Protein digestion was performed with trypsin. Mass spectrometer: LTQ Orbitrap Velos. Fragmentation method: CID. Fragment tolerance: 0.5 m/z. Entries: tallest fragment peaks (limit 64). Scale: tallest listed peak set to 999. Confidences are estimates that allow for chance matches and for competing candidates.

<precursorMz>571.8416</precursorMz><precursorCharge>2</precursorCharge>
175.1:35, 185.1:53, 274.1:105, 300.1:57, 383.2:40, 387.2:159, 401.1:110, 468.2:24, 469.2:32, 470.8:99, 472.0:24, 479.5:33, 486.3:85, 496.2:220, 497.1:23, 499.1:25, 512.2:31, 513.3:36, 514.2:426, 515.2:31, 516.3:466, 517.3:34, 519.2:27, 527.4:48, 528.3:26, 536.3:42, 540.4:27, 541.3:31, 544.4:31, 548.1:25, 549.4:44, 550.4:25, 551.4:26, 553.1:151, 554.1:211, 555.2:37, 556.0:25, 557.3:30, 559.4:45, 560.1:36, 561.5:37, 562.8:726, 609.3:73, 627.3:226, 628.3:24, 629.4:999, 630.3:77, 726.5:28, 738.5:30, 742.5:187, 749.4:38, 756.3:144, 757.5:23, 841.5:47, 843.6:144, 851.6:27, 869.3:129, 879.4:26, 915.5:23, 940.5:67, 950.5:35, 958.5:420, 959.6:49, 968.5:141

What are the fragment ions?
175.1 y1; 274.1 y2; 387.2 y3; 516.3 y4; 629.4 y5; 742.5 y6; 843.6 y7; 958.5 y8; 536.3 y9(2+); 185.1 b2; 300.1 b3; 401.1 b4; 514.2 b5; 627.3 b6; 756.3 b7; 869.3 b8; 968.5 b9; 470.8 y8-H2O(2+); 383.2 b4-H2O; 496.2 b5-H2O; 609.3 b6-H2O; 950.5 b9-H2O; 486.3 a5; 841.5 a8; 562.8 prec-H2O(2+); 497.1 b5-H2O+i; 515.2 b5+i; 517.3 y4+i; 628.3 b6+i; 630.3 y5+i; 757.5 b7+i; 959.6 y8+i

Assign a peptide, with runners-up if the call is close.
ALDTLLEIVR [99%]

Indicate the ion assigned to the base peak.
m/z 629.4 corresponds to y5, i.e. the last 5 residues (LEIVR), charge 1+.

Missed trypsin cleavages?
None were missed.